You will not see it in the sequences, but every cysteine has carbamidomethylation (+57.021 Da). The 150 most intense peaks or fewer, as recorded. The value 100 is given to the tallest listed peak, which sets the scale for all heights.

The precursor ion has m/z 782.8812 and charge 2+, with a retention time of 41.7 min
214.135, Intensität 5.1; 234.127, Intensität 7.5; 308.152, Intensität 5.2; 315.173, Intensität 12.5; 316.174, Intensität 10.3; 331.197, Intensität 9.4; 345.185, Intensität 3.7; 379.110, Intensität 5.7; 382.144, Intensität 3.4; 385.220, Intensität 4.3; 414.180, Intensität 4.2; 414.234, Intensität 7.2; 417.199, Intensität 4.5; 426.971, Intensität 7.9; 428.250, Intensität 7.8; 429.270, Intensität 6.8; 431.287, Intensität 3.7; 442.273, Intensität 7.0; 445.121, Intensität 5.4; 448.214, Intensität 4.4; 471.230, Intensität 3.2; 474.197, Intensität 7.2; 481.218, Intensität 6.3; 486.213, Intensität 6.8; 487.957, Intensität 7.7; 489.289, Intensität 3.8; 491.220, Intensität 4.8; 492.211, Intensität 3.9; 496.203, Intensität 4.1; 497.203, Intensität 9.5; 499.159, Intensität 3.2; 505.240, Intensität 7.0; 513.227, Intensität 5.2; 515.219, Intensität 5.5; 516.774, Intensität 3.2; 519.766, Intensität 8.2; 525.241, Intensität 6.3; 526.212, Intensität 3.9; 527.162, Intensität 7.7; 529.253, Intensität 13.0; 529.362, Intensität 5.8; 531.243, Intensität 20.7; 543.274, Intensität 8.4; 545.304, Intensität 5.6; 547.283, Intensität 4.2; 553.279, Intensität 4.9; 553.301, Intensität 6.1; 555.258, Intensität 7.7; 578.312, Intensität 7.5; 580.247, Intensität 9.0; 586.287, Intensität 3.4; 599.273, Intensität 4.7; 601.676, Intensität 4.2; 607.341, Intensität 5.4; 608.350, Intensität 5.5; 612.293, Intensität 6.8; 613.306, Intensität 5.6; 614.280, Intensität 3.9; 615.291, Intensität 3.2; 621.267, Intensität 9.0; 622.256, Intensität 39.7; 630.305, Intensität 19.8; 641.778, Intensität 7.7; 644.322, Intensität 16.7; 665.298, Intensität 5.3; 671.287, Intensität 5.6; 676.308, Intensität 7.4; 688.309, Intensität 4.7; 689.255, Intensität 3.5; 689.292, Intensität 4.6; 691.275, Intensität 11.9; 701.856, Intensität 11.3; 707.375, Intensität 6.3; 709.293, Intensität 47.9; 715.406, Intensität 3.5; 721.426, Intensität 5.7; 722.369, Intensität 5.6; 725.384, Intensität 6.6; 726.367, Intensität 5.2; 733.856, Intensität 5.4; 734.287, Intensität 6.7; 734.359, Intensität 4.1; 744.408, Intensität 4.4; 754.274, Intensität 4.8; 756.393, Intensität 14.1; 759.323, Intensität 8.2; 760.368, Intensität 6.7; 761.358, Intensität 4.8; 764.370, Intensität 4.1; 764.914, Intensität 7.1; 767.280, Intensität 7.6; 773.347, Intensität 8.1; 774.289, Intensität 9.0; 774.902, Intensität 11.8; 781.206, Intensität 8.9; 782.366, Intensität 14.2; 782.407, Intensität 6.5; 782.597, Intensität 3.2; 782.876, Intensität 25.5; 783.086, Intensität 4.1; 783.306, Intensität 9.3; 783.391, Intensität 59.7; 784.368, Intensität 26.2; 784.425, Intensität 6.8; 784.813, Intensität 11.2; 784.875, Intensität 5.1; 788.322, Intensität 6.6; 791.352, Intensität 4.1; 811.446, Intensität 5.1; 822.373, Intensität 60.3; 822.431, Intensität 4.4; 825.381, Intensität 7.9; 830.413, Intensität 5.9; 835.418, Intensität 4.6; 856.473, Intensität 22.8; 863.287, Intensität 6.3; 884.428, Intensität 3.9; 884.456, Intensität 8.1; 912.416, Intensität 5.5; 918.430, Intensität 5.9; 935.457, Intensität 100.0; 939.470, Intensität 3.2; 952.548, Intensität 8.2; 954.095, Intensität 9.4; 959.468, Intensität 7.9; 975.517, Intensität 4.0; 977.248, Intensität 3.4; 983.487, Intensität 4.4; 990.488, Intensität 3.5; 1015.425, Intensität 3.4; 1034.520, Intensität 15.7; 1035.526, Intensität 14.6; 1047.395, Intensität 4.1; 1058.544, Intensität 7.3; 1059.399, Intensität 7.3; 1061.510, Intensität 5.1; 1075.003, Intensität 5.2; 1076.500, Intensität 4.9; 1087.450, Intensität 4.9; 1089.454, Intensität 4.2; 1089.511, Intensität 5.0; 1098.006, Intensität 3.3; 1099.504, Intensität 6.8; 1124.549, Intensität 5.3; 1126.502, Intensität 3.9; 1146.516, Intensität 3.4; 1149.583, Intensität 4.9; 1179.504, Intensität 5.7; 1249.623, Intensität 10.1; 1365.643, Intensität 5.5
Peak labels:
935.46	y8
822.37	y7
709.29	y6
622.26	y5
782.88	precursor++
856.47	b8
531.24	b5
630.31	b6
1034.52	y9
1035.53	y9 isotope
691.28	y6-H2O
1249.62	y11
428.25	internal-TNVI
474.20	y4-NH3
612.29	b6-H2O
725.38	b7-H2O
918.43	y8-NH3
513.23	b5-H2O
726.37	b7-NH3
491.22	y4
417.20	b4
Peptide call: VTDTNVILSMDNSR
Confidence in the match: 99%
Close rivals: none close
PTMs: none | Elemental formula: C63H109N19O25S | Mass error: -5.4 ppm | Intensity explained: 34% | Backbone bonds with an ion: 8 of 13 | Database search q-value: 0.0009 | Source protein: Keratin, type II cytoskeletal 2 epidermal (KRT2, P35908) | Taxon: Homo sapiens | Observed mass: 1563.748 Da | Termini: one end was not made by the enzyme | Order taken from the database: V1-D3, D11-R14

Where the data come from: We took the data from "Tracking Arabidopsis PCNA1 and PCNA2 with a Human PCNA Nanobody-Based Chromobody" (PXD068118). The sample is from Arabidopsis thaliana. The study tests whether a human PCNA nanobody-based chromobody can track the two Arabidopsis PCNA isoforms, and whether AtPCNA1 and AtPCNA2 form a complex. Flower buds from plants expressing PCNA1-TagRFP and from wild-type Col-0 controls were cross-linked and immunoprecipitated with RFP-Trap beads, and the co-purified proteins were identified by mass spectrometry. enzyme=trypsin. Which instrument? timsTOF Pro 2.